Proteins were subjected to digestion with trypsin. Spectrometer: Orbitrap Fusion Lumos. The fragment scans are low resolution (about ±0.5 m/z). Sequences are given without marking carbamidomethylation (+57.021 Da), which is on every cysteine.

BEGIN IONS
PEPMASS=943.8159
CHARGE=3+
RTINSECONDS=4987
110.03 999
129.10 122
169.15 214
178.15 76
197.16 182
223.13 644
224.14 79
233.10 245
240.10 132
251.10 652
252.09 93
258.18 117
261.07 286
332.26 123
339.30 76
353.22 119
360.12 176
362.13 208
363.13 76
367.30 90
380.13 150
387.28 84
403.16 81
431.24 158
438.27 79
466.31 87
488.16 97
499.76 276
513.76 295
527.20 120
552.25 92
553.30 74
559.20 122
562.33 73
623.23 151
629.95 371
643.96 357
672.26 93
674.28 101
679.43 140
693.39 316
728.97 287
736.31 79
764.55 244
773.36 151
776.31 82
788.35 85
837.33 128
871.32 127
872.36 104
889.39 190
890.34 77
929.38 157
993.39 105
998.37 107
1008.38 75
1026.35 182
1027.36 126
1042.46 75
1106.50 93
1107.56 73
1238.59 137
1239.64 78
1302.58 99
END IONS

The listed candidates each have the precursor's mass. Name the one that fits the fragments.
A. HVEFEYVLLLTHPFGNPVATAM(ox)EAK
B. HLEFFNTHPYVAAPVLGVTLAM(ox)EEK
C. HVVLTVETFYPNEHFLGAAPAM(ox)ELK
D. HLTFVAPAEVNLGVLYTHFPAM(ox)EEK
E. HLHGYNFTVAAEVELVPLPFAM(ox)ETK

Answer: B (HLEFFNTHPYVAAPVLGVTLAM(ox)EEK).

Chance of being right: 99%
Fragment assignments: 552.25 is y4, 623.23 is y5, 736.31 is y6, 837.33 is y7, 993.39 is y9, 1106.50 is y10, 1302.58 is y12, 251.10 is b2, 380.13 is b3, 527.20 is b4, 674.28 is b5, 788.35 is b6, 889.39 is b7, 1026.35 is b8, 513.76 is b8^2, 562.33 is b9^2, 643.96 is b10^2, 693.39 is b11^2, 728.97 is b12^2, 764.55 is b13^2, 129.10 is y1-18, 258.18 is y2-18, 233.10 is b2-18, 362.13 is b3-18, 871.32 is b7-18, 1008.38 is b8-18, 223.13 is a2, 110.03 is H immonium, 890.34 is b7 iso1, 1027.36 is b8 iso1, 1107.56 is y10 iso1